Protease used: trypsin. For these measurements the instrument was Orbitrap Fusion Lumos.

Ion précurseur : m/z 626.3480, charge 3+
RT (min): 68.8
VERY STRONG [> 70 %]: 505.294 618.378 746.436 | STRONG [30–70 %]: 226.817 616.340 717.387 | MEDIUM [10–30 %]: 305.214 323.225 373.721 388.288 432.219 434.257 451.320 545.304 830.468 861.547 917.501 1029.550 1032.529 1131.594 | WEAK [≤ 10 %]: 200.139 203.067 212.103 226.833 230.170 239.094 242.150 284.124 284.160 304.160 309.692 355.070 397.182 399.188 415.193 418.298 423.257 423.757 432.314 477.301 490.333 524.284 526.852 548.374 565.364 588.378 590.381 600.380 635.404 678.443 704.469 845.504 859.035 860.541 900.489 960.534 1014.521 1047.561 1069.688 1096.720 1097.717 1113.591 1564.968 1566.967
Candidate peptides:
  (+304.21)-EALQVDSLTAIQER	99%
PTMs: a TMTpro tag on the N-terminus
Share of listed intensity explained: 68%
Backbone bonds with an ion: 12 of 13
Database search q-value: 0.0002
Residues whose order the peaks leave open: E13-R14
Peak identities: 203.067: DS internal | 242.150: LQ internal | 304.160: y2+ | 305.214: intact tag | 415.193: y3-NH3+ | 432.219: y3+ | 434.257: b1+ | 477.301: a2+ | 505.294: b2+ | 545.304: y4+ | 590.381: a3+ | 616.340: y5+ | 618.378: b3+ | 717.387: y6+ | 746.436: b4+ | 830.468: y7+ | 845.504: b5+ | 917.501: y8+ | 960.534: b6+ | 1014.521: y9-H2O+ | 1029.550: b7-H2O+ | 1032.529: y9+ | 1047.561: b7+ | 1113.591: y10-H2O+ | 1131.594: y10+